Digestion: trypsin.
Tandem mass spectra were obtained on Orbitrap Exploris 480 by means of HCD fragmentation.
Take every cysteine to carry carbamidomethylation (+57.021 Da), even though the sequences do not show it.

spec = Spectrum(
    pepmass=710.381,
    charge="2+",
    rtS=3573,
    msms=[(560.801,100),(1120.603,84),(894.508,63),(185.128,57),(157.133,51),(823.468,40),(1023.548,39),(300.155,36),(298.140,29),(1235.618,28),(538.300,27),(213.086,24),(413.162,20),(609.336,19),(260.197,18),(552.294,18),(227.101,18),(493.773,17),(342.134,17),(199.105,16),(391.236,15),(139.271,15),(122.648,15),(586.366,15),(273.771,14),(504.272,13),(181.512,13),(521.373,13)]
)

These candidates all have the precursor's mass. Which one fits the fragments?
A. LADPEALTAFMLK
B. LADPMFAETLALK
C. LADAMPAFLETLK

Option A.

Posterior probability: 99%
Marked peaks: 260.197 y2, 391.236 y3, 538.300 y4, 609.336 y5, 823.468 y7, 894.508 y8, 1023.548 y9, 1120.603 y10, 560.801 y10++, 1235.618 y11, 185.128 b2, 300.155 b3, 552.294 y10-NH3++, 157.133 a2, 199.105 internal PE-CO, 213.086 internal DP, 227.101 internal PE, 298.140 internal PEA, 413.162 internal ADPE